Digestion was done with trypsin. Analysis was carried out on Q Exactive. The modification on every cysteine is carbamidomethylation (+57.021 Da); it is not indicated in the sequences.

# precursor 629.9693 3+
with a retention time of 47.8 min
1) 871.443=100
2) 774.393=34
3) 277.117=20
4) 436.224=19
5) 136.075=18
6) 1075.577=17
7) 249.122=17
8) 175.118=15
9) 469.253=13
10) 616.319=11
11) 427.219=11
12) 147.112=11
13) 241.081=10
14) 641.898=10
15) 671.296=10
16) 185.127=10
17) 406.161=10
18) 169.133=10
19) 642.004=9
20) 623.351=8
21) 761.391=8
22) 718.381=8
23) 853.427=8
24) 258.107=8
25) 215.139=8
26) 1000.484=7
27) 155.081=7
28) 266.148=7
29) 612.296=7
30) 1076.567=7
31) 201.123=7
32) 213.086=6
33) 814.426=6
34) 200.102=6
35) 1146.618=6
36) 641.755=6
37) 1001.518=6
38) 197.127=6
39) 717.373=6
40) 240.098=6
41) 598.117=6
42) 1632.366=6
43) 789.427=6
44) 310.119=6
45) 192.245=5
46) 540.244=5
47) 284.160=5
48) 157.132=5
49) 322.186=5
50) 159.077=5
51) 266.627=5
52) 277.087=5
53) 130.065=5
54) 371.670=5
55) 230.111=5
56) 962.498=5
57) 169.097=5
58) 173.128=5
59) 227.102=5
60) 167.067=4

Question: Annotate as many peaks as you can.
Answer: 175.12: y1 +R, 322.19: y2 +F, 469.25: y3 +F, 616.32: y4 +F, 717.37: y5 +T, 774.39: y6 +G, 871.44: y7 +P, 436.22: y7 2+, 1000.48: y8 +E, 277.12: b2 +FE, 406.16: b3 +E, 853.43: y7-H2O, 427.22: y7-H2O 2+, 671.30: b6-H2O, 249.12: a2, 155.08: internal PG, 159.08: internal SA, 169.13: internal PV-CO, 197.13: internal PV, 200.10: internal AQ, 227.10: internal EP, 230.11: internal QE-CO, 240.10: internal QE-H2O, 258.11: internal QE, 266.15: internal PVS-H2O, 284.16: internal PVS, 612.30: internal PVSAQE

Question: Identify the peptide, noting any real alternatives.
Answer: FEEPVSAQEPGTFFFR
Probability: 0.99

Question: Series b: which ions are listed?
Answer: b2 and b3.

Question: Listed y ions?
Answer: y1, y2, y3, y4, y5, y6, y7 and y8.

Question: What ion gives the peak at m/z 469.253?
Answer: At m/z 469.253 the ion is y3, which denotes the last 3 residues (FFR), charge 1+.

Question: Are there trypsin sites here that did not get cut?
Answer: Missed sites: 0.